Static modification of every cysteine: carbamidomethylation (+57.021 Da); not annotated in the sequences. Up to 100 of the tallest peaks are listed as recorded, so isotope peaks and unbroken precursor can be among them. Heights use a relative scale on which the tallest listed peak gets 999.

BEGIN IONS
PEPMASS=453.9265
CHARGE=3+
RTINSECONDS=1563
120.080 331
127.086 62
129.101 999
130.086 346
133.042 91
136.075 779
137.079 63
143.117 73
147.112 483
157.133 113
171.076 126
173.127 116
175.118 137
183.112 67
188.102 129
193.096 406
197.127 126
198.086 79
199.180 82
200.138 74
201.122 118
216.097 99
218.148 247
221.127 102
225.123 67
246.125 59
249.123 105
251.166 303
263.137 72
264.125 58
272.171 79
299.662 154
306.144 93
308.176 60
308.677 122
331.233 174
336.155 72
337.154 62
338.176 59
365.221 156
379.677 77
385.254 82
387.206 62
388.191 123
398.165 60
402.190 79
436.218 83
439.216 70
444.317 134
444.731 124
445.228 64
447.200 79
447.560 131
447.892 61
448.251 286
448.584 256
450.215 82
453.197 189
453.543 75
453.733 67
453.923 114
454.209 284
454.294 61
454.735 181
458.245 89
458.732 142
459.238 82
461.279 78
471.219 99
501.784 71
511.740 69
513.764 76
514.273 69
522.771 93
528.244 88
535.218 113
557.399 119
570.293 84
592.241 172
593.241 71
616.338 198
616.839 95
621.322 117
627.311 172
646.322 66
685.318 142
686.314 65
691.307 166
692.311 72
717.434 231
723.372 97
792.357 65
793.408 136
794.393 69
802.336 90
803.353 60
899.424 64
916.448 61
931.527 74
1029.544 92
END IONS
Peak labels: y1 +K 147.112; y2 +A 218.148; y3 +L 331.233; y4 +I 444.317; y5 +L 557.399; y6 +C 717.434; y8 +DV 931.527; y11^2 +GDK 616.338; b7^2 402.190; b8 +L 916.448; b8^2 458.732; b9 +I 1029.544; y1-H2O 129.101; y1-NH3 130.086; y2-H2O 200.138; y2-NH3 201.122; b5-NH3^2 264.125; b8-NH3 899.424; b8-NH3^2 450.215; precursor-NH3^3 448.251; precursor^3 453.923; internal CLI 387.206; C(cam) immonium 133.042; precursor-NH3^3 iso1 448.584; b8^2 iso1 459.238; y11^2 iso1 616.839
Peptide matches:
* KGDKDVCLILAK - 99%
Modifications: only the fixed ones | Precursor error: -1.1 ppm | Share of listed intensity explained: 35% | Backbone bonds with an ion: 8 of 11 | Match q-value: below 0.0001 | Species: Caenorhabditis elegans | Precursor neutral mass: 1358.758 Da

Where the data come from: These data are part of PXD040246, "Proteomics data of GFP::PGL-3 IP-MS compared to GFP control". Sample species: Caenorhabditis elegans. Digestion protease: trypsin. For these measurements the instrument was Orbitrap Exploris 480 and fragmentation was done by HCD.